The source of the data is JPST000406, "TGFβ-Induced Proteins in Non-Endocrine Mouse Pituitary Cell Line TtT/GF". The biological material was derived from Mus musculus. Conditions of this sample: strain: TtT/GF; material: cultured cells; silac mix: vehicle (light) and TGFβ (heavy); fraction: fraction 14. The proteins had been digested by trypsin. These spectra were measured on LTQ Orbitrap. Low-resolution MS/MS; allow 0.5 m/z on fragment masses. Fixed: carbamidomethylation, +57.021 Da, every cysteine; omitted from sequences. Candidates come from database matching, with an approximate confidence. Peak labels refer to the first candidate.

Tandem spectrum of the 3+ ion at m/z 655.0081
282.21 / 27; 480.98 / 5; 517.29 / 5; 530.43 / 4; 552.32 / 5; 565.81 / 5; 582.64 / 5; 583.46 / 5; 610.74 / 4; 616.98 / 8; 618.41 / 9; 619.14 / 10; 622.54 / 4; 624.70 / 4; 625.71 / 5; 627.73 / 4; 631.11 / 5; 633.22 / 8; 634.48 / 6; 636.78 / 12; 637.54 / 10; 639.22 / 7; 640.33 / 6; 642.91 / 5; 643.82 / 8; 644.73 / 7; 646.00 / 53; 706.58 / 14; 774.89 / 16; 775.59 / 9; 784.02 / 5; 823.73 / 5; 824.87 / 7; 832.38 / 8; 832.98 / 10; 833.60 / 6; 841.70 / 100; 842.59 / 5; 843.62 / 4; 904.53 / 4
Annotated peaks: 282.21 (y2 +TR(+6)), 633.22 (y5 +HVD), 904.53 (y8 +ALS), 619.14 (y11^2+ +PHV), 706.58 (y13^2+ +SS), 616.98 (y17^3+), 552.32 (b5), 639.22 (b6 +S), 530.43 (b10^2+), 565.81 (b11^2+ +A), 622.54 (b12^2+ +L), 784.02 (b15^2+ +SHV), 841.70 (b16^2+ +D), 832.38 (b16-H2O^2+), 774.89 (y14^2+ or b15-H2O^2+)
Proposed peptide: DSLVHSSPHVALSHVDTR(+6) (prob. 99%)
Modifications: a heavy SILAC label on R18
Precursor mass error: +0.5 ppm
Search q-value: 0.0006
Neutral mass: 1962.002 Da
Residues whose order the peaks leave open: S2-H5, P8-V10, H14-V15, T17-R18